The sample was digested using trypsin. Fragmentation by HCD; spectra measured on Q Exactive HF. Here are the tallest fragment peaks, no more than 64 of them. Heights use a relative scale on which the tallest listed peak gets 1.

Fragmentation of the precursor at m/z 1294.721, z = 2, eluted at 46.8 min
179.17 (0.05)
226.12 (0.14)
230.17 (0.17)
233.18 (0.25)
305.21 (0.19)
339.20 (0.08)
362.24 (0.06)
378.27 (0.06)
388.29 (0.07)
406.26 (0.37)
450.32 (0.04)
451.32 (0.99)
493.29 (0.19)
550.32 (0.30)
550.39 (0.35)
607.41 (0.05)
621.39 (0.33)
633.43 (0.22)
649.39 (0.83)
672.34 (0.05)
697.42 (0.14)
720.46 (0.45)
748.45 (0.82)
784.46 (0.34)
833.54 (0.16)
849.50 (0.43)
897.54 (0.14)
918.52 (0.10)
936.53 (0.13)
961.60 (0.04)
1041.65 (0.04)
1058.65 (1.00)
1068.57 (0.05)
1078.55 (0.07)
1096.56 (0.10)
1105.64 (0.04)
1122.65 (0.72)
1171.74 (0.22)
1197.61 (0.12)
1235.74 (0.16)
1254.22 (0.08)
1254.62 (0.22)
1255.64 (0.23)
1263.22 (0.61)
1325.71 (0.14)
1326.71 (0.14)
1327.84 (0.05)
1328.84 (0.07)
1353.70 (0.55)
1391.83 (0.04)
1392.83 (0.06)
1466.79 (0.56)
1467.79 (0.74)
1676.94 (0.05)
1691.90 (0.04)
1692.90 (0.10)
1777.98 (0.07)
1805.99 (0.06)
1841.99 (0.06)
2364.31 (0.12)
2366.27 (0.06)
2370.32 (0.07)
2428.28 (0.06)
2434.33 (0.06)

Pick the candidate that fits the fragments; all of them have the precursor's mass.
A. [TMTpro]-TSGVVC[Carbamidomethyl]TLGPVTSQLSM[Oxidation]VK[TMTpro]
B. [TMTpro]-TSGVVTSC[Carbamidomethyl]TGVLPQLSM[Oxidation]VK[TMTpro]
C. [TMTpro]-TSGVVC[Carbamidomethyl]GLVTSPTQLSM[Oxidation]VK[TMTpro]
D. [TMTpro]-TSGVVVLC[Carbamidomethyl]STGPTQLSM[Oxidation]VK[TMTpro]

B

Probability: 0.99
Fragment annotation: internal PQ (226.12), whole tag (305.21), internal LPQ (339.20), a1 (378.27), b1 (406.26), y1 (451.32), b2 (493.29), b3 (550.32), y2 (550.39), a4 (621.39), y3-CH4SO (633.43), b4 (649.39), internal PQLSM[Oxidation]V (672.34), y3 (697.42), a5 (720.46), b5 (748.45), y4 (784.46), y5-CH4SO (833.54), b6 (849.50), y5 (897.54), b7-H2O (918.52), b7 (936.53), y6-CH4SO (961.60), y7-CH4SO (1058.65), a8 (1068.57), b8-H2O (1078.55), b8 (1096.56), y7 (1122.65), y8-CH4SO (1171.74), b9 (1197.61), y8 (1235.74), b10 (1254.62), b10 M+1 (1255.64), a11 (1325.71), a11 M+1 (1326.71), y10-CH4SO (1327.84), y10-CH4SO M+1 (1328.84), b11 (1353.70), y10 (1391.83), y10 M+1 (1392.83), b12 (1466.79), b12 M+1 (1467.79), b14 (1691.90)